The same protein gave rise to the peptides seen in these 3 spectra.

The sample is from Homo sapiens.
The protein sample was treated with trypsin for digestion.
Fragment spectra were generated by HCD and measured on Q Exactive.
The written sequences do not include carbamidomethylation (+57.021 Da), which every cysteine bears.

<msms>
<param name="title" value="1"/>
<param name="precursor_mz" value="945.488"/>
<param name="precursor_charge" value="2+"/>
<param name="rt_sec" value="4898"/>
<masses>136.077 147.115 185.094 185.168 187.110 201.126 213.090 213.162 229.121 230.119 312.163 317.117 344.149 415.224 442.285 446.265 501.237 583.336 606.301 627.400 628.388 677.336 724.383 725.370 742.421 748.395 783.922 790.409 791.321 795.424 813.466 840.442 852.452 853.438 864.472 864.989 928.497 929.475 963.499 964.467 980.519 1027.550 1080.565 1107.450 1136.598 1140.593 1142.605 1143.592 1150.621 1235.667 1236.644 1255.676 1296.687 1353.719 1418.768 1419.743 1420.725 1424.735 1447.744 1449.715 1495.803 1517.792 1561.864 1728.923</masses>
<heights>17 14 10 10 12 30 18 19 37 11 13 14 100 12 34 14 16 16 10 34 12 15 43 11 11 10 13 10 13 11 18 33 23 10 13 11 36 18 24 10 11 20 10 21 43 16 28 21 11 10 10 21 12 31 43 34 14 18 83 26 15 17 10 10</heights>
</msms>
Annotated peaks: 147.115: y_1 +K | 583.336: y_4 +WHL | 795.424: y_6 +PD | 852.452: y_7 +G | 1136.598: y_10 +GVQ | 1235.667: y_11 +V | 1447.744: y_13 +PD | 724.383: y_13²⁺ | 229.121: b_2 +DI | 344.149: b_3 +D | 201.126: a_2
Leading candidate: DIDVPDVGVQGPDWHLK - 0.99

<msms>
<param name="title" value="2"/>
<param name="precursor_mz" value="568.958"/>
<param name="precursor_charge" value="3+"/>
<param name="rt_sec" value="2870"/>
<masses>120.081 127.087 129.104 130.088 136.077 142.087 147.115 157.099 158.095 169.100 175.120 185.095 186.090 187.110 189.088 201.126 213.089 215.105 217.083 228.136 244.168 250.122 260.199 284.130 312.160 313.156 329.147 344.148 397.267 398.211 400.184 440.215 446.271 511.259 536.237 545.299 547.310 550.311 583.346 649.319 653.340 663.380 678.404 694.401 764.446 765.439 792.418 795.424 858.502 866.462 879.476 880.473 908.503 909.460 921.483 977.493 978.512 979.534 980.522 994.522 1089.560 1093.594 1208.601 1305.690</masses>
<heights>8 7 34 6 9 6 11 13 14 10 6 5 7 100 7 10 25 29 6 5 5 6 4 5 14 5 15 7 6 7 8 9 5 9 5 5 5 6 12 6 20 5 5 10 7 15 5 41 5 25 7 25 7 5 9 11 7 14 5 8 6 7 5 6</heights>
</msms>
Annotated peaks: 147.115: y_1 +K | 260.199: y_2 +L | 397.267: y_3 +H | 583.346: y_4 +W | 795.424: y_6 +PD | 398.211: y_6²⁺ | 866.462: y_7 +A | 994.522: y_8 +Q | 1093.594: y_9 +V | 1208.601: y_10 +D | 1305.690: y_11 +P | 653.340: y_11²⁺ | 215.105: b_2 +DV | 329.147: b_3 +N | 400.184: b_4 +A | 129.104: y_1-H2O | 130.088: y_1-NH3 | 977.493: y_8-NH3 | 187.110: a_2 | 158.095: int(NA-CO) | 169.100: int(AP) | 185.095: int(PD-CO) | 186.090: int(NA) | 213.089: int(PD) | 228.136: int(VQ) | 312.160: int(PDV) | 511.259: int(PDVQA) | 649.319: int(PDWHL)
Leading candidate: DVNAPDVQAPDWHLK - 0.99

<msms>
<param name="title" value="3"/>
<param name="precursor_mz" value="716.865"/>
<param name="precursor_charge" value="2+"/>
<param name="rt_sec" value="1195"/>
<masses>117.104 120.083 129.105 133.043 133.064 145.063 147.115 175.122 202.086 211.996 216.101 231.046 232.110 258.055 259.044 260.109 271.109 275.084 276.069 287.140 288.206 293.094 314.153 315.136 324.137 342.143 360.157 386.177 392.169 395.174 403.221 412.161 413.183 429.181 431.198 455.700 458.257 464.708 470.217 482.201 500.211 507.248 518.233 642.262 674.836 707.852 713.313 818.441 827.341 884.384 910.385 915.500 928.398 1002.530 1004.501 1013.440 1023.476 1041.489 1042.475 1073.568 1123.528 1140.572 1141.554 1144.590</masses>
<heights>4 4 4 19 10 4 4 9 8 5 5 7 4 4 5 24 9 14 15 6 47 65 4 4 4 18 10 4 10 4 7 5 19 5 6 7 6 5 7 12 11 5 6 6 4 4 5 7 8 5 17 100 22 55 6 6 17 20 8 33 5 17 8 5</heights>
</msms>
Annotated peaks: 175.122: y_1 +R | 288.206: y_2 +I | 818.441: y_8 | 915.500: y_9 +P | 458.257: y_9²⁺ | 1002.530: y_10 +S | 1073.568: y_11 +A | 1144.590: y_12 +A | 145.063: b_2 +SG | 360.157: b_5 +SGA | 431.198: b_6 +A | 518.233: b_7 +S | 271.109: b_4-H2O | 342.143: b_5-H2O | 413.183: b_6-H2O | 500.211: b_7-H2O | 707.852: precursor-H2O²⁺ | 202.086: int(GSG) | 216.101: int(SGA) | 287.140: int(SGAA)
Leading candidate: SGSGAASPTGSAVDIR - 0.99

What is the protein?
Neuroblast differentiation-associated protein AHNAK (AHNAK, Q09666).